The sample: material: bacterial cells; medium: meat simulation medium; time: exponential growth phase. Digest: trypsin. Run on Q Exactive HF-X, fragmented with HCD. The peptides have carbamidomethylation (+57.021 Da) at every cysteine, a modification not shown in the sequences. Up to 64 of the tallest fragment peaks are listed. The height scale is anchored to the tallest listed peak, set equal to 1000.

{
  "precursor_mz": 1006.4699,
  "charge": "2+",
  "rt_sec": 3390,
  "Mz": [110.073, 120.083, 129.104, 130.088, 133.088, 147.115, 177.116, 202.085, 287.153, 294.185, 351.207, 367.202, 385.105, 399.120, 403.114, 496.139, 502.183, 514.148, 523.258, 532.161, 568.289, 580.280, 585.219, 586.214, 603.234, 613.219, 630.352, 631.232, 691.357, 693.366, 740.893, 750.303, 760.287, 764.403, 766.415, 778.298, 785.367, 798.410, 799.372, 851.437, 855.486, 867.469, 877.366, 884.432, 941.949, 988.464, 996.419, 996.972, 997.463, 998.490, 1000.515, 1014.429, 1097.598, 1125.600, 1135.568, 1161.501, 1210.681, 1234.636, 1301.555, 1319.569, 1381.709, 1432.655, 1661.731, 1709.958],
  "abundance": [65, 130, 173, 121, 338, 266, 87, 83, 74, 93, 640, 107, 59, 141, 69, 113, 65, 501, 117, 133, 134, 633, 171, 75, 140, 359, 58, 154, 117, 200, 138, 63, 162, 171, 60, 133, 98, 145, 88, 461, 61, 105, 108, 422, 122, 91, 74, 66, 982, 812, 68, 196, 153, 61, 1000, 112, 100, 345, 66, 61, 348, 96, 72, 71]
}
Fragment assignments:
* 110.073 = immonium H
* 120.083 = immonium F
* 129.104 = y1-H2O+
* 130.088 = y1-NH3+
* 147.115 = y1+
* 294.185 = y2+
* 351.207 = y3+
* 399.120 = b4-H2O+
* 403.114 = int N(+0.98)GDD
* 514.148 = b5-H2O+
* 523.258 = y5+
* 532.161 = b5+
* 568.289 = y11++
* 580.280 = y6+
* 603.234 = a6+
* 613.219 = b6-H2O+
* 631.232 = b6+
* 691.357 = y13++
* 693.366 = y7+
* 740.893 = y14++
* 750.303 = a7+
* 760.287 = b7-H2O+
* 764.403 = y8+
* 778.298 = b7+
* 798.410 = y15++
* 851.437 = y9+
* 877.366 = b8+
* 884.432 = y17++
* 941.949 = y18++
* 996.419 = b9-H2O+
* 997.463 = p-H2O++
* 1014.429 = b9+
* 1135.568 = y11+
* 1161.501 = b10+
* 1234.636 = y12+
* 1301.555 = b12-H2O+
* 1319.569 = b12+
* 1381.709 = y13+
* 1432.655 = b13+
* 1661.731 = b16+
Peptide: EN(+0.98)GDDVFVHFSAIGGDGFK
Reliability: 0.99
Other possibilities: none in contention
Modified residues: deamidation on N2 | Explained intensity: 76% | Cleavages seen: 16 of 18 | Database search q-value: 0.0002 | Observed mass: 2010.925 Da